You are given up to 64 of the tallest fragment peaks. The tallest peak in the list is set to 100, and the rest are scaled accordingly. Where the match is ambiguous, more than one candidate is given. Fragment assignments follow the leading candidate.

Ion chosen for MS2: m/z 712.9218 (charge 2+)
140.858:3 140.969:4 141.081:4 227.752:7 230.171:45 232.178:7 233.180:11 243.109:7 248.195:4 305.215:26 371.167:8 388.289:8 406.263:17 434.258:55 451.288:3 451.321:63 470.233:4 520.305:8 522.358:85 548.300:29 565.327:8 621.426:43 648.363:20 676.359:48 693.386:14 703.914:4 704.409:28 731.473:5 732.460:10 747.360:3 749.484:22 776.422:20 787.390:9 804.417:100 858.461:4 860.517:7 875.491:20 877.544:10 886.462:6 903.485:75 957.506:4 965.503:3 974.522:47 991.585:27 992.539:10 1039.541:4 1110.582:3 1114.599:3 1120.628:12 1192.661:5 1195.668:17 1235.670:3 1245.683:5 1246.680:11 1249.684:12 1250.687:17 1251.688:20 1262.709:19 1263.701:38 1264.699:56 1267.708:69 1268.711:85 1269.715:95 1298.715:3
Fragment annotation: {"451.321": "y1 +K[TMTpro]", "522.358": "y2 +A", "621.426": "y3 +V", "749.484": "y4 +Q", "877.544": "y5 +Q", "991.585": "y6 +N", "434.258": "b1 +[TMTpro]-E", "548.300": "b2 +N", "676.359": "b3 +Q", "804.417": "b4 +Q", "903.485": "b5 +V", "974.522": "b6 +A", "731.473": "y4-H2O", "732.460": "y4-NH3", "860.517": "y5-NH3", "787.390": "b4-NH3", "886.462": "b5-NH3", "957.506": "b6-NH3", "406.263": "a1", "520.305": "a2", "648.363": "a3", "776.422": "a4", "875.491": "a5", "703.914": "precursor-H2O++", "704.409": "precursor-NH3++", "243.109": "int NQ", "371.167": "int NQQ", "470.233": "int NQQV", "305.215": "tag ion"}
First choice: [TMTpro]-ENQQVAK[TMTpro] (99%)
Modifications: a TMTpro tag on the N-terminus and a TMTpro tag on K7
Formula: C49[13C]14H107N13[15N]4O19
Monoisotopic mass: 1423.8280 Da
Error: +0.7 ppm
Intensity explained: 57%
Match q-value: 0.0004
From protein: Ran guanine nucleotide release factor (RANGRF, Q9HD47)
Species: Homo sapiens
Precursor neutral mass: 1423.829 Da
Stretches of unproven order: none

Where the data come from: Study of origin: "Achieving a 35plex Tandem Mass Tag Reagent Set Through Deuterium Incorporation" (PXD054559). The specimen is from Homo sapiens. Sample conditions: material: cells. The proteins underwent trypsin digestion. Acquired with HCD fragmentation.